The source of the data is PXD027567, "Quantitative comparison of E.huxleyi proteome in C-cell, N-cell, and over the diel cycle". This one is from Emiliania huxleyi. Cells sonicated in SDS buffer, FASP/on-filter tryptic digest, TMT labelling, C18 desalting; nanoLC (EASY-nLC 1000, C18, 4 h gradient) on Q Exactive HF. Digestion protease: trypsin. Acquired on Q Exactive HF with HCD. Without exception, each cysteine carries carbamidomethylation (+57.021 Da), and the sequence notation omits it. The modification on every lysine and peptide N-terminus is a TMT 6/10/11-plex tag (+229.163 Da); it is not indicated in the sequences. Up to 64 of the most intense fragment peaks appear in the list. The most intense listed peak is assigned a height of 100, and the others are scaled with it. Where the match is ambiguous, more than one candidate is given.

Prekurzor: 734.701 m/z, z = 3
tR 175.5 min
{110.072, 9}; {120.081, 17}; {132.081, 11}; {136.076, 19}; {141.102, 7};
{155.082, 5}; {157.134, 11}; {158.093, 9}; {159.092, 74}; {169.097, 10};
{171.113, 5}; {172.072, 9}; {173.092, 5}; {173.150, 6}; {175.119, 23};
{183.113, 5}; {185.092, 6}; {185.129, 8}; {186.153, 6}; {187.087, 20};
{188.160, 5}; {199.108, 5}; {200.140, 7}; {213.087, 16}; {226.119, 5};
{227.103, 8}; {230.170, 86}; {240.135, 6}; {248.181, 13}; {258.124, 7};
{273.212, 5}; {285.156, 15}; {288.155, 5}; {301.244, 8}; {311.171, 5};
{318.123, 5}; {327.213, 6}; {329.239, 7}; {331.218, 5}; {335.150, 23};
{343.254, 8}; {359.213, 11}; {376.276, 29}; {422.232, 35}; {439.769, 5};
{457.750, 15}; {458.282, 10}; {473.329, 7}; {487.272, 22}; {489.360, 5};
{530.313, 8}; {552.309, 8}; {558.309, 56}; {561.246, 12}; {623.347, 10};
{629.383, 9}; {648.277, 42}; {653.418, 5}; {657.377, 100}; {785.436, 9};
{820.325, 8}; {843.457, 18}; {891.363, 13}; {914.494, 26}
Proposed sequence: EQAVWALGNIAGDSPECR
Match probability: 0.99
Modified residues: only the fixed ones
Formula: C91[13C]4H149N26[15N]O31S
Monoisotopic mass: 2201.0738 Da
Share of listed intensity explained: 64%
Bond coverage: 12 of 17
Precursor neutral mass: 2201.081 Da
Fragment ions: {"175.12": "y1 +R", "335.15": "y2 +C", "561.25": "y4 +PE", "648.28": "y5 +S", "820.33": "y7 +GD", "891.36": "y8 +A", "359.21": "b1 +E", "487.27": "b2 +Q", "558.31": "b3 +A", "657.38": "b4 +V", "843.46": "b5 +W", "914.49": "b6 +A", "158.09": "y1-NH3", "318.12": "y2-NH3", "331.22": "a1", "530.31": "a3", "629.38": "a4", "157.13": "int AL-CO", "171.11": "int AV", "172.07": "int GN", "185.09": "int SP", "185.13": "int AL", "199.11": "int PE-CO", "227.10": "int PE", "258.12": "int WA", "285.16": "int LGN", "159.09": "W immonium", "230.17": "intact tag"}